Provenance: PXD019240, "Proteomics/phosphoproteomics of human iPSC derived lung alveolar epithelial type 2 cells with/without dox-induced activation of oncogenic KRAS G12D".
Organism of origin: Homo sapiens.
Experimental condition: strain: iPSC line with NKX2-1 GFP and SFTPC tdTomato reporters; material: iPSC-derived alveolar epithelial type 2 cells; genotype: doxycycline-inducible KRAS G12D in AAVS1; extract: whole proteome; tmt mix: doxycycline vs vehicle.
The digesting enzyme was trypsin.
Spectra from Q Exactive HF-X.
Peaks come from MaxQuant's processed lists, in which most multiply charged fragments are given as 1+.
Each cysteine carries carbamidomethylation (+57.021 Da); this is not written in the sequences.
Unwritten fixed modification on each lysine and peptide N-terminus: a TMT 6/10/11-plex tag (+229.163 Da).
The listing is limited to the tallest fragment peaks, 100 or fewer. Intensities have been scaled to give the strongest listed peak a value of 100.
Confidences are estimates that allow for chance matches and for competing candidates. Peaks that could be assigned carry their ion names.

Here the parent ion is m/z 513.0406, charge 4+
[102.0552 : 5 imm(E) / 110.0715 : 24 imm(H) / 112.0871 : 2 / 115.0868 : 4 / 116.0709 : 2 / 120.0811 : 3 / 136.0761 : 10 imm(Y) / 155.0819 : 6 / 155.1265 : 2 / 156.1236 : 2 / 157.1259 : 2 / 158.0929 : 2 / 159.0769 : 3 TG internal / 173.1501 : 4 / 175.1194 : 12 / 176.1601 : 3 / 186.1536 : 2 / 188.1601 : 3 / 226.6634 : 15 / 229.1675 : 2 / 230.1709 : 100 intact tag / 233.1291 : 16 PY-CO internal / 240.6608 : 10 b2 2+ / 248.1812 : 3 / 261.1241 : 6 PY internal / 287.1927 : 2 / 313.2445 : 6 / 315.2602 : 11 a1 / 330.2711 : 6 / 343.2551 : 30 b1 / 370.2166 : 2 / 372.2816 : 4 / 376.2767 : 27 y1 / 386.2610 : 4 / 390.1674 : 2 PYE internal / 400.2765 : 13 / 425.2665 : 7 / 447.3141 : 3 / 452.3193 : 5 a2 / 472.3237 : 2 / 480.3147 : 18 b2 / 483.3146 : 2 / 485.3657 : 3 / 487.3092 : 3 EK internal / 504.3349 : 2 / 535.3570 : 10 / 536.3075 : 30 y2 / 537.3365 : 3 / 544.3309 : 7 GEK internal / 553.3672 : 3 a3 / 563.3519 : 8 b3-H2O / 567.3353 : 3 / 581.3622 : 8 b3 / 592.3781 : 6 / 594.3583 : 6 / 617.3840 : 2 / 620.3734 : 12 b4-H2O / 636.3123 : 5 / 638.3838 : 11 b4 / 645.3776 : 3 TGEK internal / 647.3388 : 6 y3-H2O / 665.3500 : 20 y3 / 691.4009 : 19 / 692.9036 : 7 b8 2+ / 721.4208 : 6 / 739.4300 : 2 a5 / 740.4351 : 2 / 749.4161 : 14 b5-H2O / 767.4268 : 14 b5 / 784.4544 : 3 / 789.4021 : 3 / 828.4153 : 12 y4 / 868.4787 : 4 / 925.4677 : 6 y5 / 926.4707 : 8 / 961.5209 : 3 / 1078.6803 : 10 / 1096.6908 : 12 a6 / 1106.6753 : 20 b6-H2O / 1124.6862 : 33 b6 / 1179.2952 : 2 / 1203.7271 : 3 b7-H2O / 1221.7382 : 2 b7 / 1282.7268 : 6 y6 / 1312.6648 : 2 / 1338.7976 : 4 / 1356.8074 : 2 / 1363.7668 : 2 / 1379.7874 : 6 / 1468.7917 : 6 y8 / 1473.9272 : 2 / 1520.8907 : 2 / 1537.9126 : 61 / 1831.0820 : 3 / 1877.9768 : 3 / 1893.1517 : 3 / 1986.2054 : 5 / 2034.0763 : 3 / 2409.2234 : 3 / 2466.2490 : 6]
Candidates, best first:
1. IHTGEKPYECK (prob. 80%)
2. LHTGEKPYECK (prob. 15%)
Observed mass: 2048.133 Da